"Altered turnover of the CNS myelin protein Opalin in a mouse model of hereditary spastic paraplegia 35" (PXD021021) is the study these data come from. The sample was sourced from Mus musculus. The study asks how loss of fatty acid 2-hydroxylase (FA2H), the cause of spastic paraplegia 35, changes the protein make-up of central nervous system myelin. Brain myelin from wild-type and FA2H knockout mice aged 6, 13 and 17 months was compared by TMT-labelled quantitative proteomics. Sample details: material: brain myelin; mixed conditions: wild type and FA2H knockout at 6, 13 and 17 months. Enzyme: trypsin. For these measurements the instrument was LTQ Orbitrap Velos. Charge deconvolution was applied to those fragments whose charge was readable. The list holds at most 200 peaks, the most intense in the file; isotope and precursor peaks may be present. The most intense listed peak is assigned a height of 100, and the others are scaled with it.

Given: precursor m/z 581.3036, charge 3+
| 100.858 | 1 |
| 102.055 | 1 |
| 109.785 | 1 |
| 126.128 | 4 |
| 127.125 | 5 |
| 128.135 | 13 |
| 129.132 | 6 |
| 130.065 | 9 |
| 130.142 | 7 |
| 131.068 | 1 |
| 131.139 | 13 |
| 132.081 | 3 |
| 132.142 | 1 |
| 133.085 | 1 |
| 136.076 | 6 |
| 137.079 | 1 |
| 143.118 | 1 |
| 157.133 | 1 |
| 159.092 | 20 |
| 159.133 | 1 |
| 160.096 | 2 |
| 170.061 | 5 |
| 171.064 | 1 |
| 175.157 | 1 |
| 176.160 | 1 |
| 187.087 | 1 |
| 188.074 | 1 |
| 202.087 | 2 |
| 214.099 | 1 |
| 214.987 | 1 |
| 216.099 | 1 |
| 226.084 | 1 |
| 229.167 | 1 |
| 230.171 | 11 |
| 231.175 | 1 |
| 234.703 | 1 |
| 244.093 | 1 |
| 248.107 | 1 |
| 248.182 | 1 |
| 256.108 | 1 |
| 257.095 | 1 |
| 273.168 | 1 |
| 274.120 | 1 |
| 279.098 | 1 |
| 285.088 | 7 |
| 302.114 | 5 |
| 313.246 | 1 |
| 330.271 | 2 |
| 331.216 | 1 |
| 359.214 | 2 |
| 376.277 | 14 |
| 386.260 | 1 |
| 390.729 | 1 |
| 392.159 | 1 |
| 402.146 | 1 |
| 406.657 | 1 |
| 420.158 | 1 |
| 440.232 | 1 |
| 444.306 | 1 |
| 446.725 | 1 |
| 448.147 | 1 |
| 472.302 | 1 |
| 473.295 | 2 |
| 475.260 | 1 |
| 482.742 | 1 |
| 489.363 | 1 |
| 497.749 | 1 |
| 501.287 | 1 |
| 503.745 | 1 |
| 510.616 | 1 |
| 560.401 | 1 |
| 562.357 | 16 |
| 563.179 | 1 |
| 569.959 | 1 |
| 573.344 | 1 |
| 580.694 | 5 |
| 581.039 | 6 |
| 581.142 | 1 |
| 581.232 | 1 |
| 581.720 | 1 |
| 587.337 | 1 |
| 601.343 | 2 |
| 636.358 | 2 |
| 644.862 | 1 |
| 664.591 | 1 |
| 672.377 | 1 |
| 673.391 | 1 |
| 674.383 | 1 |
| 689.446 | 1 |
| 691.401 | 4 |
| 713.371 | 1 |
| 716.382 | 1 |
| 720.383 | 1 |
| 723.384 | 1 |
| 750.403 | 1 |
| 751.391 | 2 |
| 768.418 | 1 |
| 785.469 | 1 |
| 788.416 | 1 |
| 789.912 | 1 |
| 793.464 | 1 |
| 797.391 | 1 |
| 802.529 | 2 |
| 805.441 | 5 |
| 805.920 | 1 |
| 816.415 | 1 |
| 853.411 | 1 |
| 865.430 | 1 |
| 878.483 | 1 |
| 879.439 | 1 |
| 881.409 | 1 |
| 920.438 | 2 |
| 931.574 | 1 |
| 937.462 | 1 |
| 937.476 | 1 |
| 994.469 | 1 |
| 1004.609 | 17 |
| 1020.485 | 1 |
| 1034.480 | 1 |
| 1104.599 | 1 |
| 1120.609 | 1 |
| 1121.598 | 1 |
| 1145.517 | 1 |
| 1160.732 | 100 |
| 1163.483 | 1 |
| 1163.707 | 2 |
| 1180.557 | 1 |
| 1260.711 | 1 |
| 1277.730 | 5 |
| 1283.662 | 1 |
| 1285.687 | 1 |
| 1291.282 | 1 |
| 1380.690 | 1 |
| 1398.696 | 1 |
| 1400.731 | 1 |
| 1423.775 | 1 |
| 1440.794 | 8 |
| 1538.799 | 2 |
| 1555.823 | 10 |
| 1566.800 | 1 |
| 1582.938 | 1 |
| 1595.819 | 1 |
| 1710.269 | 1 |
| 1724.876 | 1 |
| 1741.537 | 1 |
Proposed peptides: {"WDYDK[+229.1629]NEWK[+229.1629]": 0.99}
Mods: a TMT 6/10/11-plex tag on K5 and a TMT 6/10/11-plex tag on K9 | Cleavages seen: 7 of 8 | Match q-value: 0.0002 | Protein: Cytochrome c oxidase subunit 4 isoform 1, mitochondrial (Cox4i1, P19783) | Location: 160-168 | Measured neutral mass: 1740.889 Da | Residues the ladder does not order: D4-K5
Fragment assignments:
m/z 102.055: E immonium
m/z 126.128: reporter ion
m/z 127.125: reporter ion
m/z 128.135: reporter ion
m/z 129.132: reporter ion
m/z 130.142: reporter ion
m/z 131.139: reporter ion
m/z 132.142: reporter ion+i
m/z 136.076: Y immonium
m/z 137.079: Y immonium+i
m/z 159.092: W immonium
m/z 160.096: W immonium+i
m/z 230.171: tag ion
m/z 231.175: tag ion+i
m/z 273.168: y(2)-17^2
m/z 274.120: a(2)
m/z 302.114: b(2)
m/z 376.277: y(1)
m/z 562.357: y(2)
m/z 573.344: y(5)-17^2
m/z 587.337: int DK[+229.1629]N
m/z 636.358: int YDK[+229.1629]
m/z 673.391: y(3)-18
m/z 691.401: y(3)
m/z 716.382: int DK[+229.1629]NE
m/z 750.403: int YDK[+229.1629]N
m/z 751.391: int DYDK[+229.1629]
m/z 788.416: y(4)-17
m/z 805.441: y(4)
m/z 920.438: b(5)-17
m/z 937.462: b(5)
m/z 1034.480: b(6)-17
m/z 1180.557: b(7)
m/z 1260.711: y(6)-17
m/z 1277.730: y(6)
m/z 1423.775: y(7)-17
m/z 1440.794: y(7)
m/z 1538.799: y(8)-17
m/z 1555.823: y(8)